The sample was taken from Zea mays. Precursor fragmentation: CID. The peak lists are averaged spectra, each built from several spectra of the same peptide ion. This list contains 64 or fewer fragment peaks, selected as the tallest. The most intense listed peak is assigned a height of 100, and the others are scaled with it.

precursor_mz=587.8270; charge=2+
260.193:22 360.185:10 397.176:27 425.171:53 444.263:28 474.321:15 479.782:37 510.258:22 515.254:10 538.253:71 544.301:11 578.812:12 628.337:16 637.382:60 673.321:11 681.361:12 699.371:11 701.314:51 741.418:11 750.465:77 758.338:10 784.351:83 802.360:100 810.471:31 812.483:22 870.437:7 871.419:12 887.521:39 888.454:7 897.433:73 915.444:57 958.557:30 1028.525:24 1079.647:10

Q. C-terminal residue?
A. K, that is, lysine.

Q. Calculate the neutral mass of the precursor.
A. Multiplying (m/z − 1.00728) by 2 gives a neutral mass of 1173.639 Da.

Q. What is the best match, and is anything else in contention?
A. {"SEAHLYTIIK": "firm, 99%"}

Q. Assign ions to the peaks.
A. 260.193 y2, 474.321 y4, 637.382 y5, 750.465 y6, 887.521 y7, 444.263 y7++, 958.557 y8, 479.782 y8++, 544.301 y9++, 425.171 b4, 538.253 b5, 701.314 b6, 802.360 b7, 915.444 b8, 1028.525 b9, 784.351 b7-H2O, 897.433 b8-H2O, 397.176 a4, 510.258 a5, 673.321 a6, 578.812 prec-H2O++, 515.254 int HLYT

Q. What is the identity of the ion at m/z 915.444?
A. What appears at m/z 915.444 is b8, namely the first 8 residues (SEAHLYTI), charge 1+.

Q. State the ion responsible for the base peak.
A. That peak, m/z 802.360, is b7: the first 7 residues (SEAHLYT), charge 1+.

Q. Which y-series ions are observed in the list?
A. y2, y4, y5, y6, y7, y8 and y9.